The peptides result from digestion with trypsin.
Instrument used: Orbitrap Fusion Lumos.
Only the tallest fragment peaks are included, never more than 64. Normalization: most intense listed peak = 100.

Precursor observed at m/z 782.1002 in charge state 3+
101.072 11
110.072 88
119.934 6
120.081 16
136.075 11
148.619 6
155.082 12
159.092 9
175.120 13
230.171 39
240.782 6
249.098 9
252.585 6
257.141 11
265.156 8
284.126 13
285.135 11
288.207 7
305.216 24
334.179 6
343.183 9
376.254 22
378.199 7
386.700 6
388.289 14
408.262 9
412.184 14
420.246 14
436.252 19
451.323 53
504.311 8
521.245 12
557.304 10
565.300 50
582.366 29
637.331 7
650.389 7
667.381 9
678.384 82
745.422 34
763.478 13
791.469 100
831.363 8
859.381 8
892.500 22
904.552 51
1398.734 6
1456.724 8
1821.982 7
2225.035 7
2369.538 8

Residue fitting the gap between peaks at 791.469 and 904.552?
The interval measures 113.083 and matches leucine or isoleucine (L/I), residue mass 113.084.

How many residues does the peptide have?
Number of residues: 14.

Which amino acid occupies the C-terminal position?
Lysine, i.e. K.

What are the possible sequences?
[TMTpro]-MELIIPGEQHFYMK[TMTpro]
Chance of being right: 99%
Not ruled out: none found

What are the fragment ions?
101.072: imm. Q; 110.072: imm. H; 120.081: imm. F; 136.075: imm. Y; 155.082: int PG; 257.141: int HF-CO; 284.126: int PGE; 285.135: int HF; 305.216: intact tag; 408.262: a1; 412.184: int PGEQ; 436.252: b1; 451.323: y1; 565.300: b2; 582.366: y2; 650.389: a3; 678.384: b3; 745.422: y3; 763.478: a4; 791.469: b4; 892.500: y4; 904.552: b5

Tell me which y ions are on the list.
y1, y2, y3 and y4.

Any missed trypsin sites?
It has none.

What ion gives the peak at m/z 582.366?
m/z 582.366 is labelled y2, which refers to the last 2 residues (MK), charge 1+.